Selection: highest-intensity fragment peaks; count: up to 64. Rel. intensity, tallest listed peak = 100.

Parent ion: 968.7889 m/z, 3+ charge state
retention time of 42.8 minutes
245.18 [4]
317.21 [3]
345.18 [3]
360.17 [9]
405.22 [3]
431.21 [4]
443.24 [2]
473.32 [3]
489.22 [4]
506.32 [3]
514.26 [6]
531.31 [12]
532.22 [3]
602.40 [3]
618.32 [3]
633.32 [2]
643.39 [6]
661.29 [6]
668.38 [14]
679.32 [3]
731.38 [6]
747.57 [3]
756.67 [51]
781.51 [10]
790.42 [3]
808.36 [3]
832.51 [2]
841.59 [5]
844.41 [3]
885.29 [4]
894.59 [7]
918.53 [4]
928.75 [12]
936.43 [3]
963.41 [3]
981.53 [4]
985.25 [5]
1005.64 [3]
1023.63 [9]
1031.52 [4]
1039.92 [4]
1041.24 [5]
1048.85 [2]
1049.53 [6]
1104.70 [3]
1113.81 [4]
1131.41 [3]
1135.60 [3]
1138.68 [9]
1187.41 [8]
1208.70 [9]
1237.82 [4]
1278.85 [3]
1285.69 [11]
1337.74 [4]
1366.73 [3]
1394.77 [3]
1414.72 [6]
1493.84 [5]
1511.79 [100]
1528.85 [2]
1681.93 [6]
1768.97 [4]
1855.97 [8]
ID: DEDATFEQISSGIPEFDELLHGGIER
Probability: 99%
Also possible: none close
Modifications: none
Formula: C126H190N32O47
Precursor mass error: -0.4 ppm
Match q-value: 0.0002
Annotated peaks:
531.31	y5
668.38	y6
781.51	y7
894.59	y8
1023.63	y9
1138.68	y10
1285.69	y11
643.39	y11^2
1414.72	y12
1511.79	y13
756.67	y13^2
1681.93	y15
841.59	y15^2
1768.97	y16
885.29	y16^2
1855.97	y17
928.75	y17^2
985.25	y18^2
1113.81	y20^2
1237.82	y22^2
245.18	b2
360.17	b3
431.21	b4
679.32	b6
808.36	b7
936.43	b8
1049.53	b9
1005.64	y9-H2O
1493.84	y13-H2O
747.57	y13-H2O^2
832.51	y15-H2O^2
1104.70	y20-H2O^2
661.29	b6-H2O
790.42	b7-H2O
1031.52	b9-H2O

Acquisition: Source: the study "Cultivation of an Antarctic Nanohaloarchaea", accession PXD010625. Conditions of this sample: run type: fraction series; organism: Candidatus Nanohaloarchaeum antarcticus with Halorubrum lacusprofundi (enrichment co-culture); material: cells (whole cell protein extract); extract: SDS-PAGE gel slice, in-gel trypsin digest; fraction: gel slice 52-95 kDa. Enzymatic digestion was performed using trypsin. Mass spectrometer: Orbitrap Fusion Lumos. MS2 resolution: low (0.5 m/z tolerance).